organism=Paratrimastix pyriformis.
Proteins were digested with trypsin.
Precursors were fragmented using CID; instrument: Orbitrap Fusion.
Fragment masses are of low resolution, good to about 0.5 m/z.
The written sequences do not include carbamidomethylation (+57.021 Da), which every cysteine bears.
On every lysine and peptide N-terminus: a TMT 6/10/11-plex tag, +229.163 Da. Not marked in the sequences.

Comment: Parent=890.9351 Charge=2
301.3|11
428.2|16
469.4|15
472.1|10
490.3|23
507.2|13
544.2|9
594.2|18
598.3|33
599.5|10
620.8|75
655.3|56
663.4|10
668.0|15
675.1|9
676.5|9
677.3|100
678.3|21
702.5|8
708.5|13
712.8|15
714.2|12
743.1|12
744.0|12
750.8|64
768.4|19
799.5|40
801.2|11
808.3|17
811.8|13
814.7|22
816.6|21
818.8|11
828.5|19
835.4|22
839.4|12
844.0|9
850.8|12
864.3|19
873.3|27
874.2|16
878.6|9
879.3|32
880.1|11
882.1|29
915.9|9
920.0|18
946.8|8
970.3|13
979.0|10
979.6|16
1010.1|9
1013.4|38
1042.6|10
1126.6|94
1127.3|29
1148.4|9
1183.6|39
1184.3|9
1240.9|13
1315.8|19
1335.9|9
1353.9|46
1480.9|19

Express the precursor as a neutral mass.
Using (m/z − 1.00728) × 2, the mass is 1779.856 Da.

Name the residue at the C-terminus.
The residue is phenylalanine (F).

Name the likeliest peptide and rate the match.
1. APAEDDGGALGGLFDF	0.99

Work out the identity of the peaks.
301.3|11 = b1
428.2|16 = y3
469.4|15 = b3
472.1|10 = ?
490.3|23 = ?
507.2|13 = ?
544.2|9 = ?
594.2|18 = ?
598.3|33 = y5 or b4
599.5|10 = ?
620.8|75 = ?
655.3|56 = y6
663.4|10 = ?
668.0|15 = ?
675.1|9 = ?
676.5|9 = ?
677.3|100 = ?
678.3|21 = ?
702.5|8 = ?
708.5|13 = ?
712.8|15 = ?
714.2|12 = ?
743.1|12 = ?
744.0|12 = ?
750.8|64 = ?
768.4|19 = y7
799.5|40 = ?
801.2|11 = ?
808.3|17 = ?
811.8|13 = ?
814.7|22 = ?
816.6|21 = ?
818.8|11 = ?
828.5|19 = b6
835.4|22 = ?
839.4|12 = y8
844.0|9 = ?
850.8|12 = ?
864.3|19 = ?
873.3|27 = ?
874.2|16 = ?
878.6|9 = ?
879.3|32 = ?
880.1|11 = ?
882.1|29 = precursor-18^2
915.9|9 = ?
920.0|18 = ?
946.8|8 = ?
970.3|13 = ?
979.0|10 = ?
979.6|16 = ?
1010.1|9 = ?
1013.4|38 = b9
1042.6|10 = ?
1126.6|94 = b10
1127.3|29 = ?
1148.4|9 = ?
1183.6|39 = y12 or b11
1184.3|9 = ?
1240.9|13 = ?
1315.8|19 = ?
1335.9|9 = ?
1353.9|46 = b13
1480.9|19 = y15

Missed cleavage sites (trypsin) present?
Zero.